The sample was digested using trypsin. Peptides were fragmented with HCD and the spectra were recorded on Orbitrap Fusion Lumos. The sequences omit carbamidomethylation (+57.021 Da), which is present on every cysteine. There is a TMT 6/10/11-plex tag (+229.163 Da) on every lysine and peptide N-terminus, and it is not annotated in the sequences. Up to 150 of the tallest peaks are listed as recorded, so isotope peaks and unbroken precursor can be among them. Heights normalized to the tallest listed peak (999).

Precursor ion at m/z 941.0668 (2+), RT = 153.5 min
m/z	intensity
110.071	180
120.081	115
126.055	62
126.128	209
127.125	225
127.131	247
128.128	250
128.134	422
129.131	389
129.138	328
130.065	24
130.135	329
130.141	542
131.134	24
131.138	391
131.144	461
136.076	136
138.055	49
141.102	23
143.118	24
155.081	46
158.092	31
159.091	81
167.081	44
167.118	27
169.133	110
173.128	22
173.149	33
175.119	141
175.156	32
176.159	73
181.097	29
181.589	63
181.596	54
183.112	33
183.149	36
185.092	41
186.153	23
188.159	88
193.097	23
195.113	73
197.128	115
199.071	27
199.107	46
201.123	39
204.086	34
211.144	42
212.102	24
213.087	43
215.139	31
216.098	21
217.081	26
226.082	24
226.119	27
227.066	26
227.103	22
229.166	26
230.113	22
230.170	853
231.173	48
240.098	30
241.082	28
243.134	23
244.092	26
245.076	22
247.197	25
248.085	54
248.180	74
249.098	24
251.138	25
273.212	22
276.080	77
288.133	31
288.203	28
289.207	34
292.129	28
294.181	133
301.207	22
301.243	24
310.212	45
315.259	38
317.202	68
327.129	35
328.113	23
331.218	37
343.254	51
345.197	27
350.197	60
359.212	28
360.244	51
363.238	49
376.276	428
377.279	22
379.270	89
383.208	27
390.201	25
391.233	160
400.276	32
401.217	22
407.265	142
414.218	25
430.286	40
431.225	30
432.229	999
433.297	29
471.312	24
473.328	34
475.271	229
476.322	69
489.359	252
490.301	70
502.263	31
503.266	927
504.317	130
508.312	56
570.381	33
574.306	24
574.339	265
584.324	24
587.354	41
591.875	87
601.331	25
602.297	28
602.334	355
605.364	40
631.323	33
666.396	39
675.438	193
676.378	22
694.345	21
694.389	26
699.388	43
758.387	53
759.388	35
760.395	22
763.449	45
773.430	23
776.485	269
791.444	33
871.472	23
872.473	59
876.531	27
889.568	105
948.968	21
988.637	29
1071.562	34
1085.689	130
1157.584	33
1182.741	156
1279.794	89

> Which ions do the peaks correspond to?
{"376.28": "y1 +K", "489.36": "y2 +L", "675.44": "y3 +W", "776.49": "y4 +T", "889.57": "y5 +I", "988.64": "y6 +V", "1085.69": "y7 +P", "1182.74": "y8 +P", "591.88": "y8++", "1279.79": "y9 +P", "317.20": "b1 +S", "432.23": "b2 +D", "503.27": "b3 +A", "602.33": "b4 +V", "699.39": "b5 +P", "414.22": "b2-H2O", "584.32": "b4-H2O", "289.21": "a1", "475.27": "a3", "574.34": "a4", "167.12": "internal PP-CO", "169.13": "internal VP-CO", "195.11": "internal PP", "197.13": "internal VP", "215.14": "internal IT", "288.13": "internal TW", "294.18": "internal VPP", "310.21": "internal PVI", "383.21": "internal ITW-H2O", "391.23": "internal VPPP", "401.22": "internal ITW", "407.27": "internal PPVI", "504.32": "internal PPPVI", "508.31": "internal PPVIT", "605.36": "internal PPPVIT", "694.39": "internal PPVITW", "159.09": "imm W", "230.17": "cleaved tag", "126.13": "reporter", "127.13": "reporter", "127.13": "reporter", "128.13": "reporter", "128.13": "reporter", "129.13": "reporter", "129.14": "reporter", "130.14": "reporter", "130.14": "reporter", "131.13": "reporter", "131.14": "reporter", "131.14": "reporter", "231.17": "cleaved tag M+1", "377.28": "y1 M+1"}

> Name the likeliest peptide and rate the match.
SDAVPPPVITWLK
Probability correct: 0.99

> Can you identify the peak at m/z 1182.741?
m/z 1182.741, ion y8, the last 8 residues (PPVITWLK), charge 1+.

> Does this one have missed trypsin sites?
The peptide contains none.

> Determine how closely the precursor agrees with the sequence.
Theoretical m/z = 941.0661, thus error = +0.7 ppm.